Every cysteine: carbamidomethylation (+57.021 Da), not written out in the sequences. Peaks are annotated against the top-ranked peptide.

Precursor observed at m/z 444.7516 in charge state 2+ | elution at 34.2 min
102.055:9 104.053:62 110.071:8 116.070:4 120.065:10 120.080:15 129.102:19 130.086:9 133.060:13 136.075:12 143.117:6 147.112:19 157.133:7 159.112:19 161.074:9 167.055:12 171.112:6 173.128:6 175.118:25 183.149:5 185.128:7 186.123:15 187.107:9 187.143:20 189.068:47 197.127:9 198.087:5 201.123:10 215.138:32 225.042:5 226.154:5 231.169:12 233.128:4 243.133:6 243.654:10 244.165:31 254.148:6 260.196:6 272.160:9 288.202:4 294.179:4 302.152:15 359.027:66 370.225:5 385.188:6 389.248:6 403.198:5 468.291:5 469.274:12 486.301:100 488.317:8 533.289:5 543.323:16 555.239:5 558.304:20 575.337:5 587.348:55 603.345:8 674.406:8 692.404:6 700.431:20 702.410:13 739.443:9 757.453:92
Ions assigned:
  104.05 immonium M
  143.12 int GL-CO
  161.07 a2
  171.11 int GL
  175.12 y1
  187.14 int LT-CO
  189.07 b2
  197.13 int LT-H2O
  215.14 int LT
  243.65 y4^2
  254.15 int GLT-H2O
  272.16 int GLT
  288.20 y2
  294.18 y5^2
  302.15 b3
  370.23 y7-H2O^2
  385.19 b4-H2O
  389.25 y3
  403.20 b4
  468.29 y4-H2O
  469.27 y4-NH3
  486.30 y4
  587.35 y5
  700.43 y6
  739.44 y7-H2O
  757.45 y7
Leading candidate: MGLTPTLR [almost certain]
PTMs: none
Chemical formula: C38H69N11O11S
Error: -1.4 ppm
Explained intensity: 57%
Bonds covered: 7 of 7
Neutral mass: 887.489 Da
Stretches of unproven order: none

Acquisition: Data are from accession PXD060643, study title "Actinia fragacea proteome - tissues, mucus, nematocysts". The sample was prepared from Actinia fragacea. Experimental condition: extract: SDT buffer protein extract, trypsin digest. The digest was prepared with trypsin. Note that the data were acquired on Q Exactive HF with HCD fragmentation.